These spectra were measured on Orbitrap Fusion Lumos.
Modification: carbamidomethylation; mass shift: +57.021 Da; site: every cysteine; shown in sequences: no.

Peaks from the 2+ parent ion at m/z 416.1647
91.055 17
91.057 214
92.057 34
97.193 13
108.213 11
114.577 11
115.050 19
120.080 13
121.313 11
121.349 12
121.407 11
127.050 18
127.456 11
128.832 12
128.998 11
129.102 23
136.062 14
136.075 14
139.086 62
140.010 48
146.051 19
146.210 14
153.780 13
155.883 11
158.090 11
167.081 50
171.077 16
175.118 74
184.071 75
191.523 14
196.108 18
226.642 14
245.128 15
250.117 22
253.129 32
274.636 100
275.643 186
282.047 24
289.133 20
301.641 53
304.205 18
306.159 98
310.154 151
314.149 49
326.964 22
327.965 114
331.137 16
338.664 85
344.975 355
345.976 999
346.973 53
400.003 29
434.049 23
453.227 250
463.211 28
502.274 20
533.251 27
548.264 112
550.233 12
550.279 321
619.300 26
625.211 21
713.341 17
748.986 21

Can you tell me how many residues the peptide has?
Peptide length = 7 residues.

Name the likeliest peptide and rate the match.
GGS[Phospho]PFMR
Certainty: very strong, 99%

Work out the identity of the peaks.
115.050 = b2, 120.080 = imm(F), 158.090 = y1-NH3, 175.118 = y1, 184.071 = b3-H3PO4, 275.643 = y4++, 282.047 = b3, 289.133 = y2-NH3, 306.159 = y2, 310.154 = y5-H3PO4++, 338.664 = y6-H3PO4++, 453.227 = y3, 533.251 = y4-NH3, 550.279 = y4, 619.300 = y5-H3PO4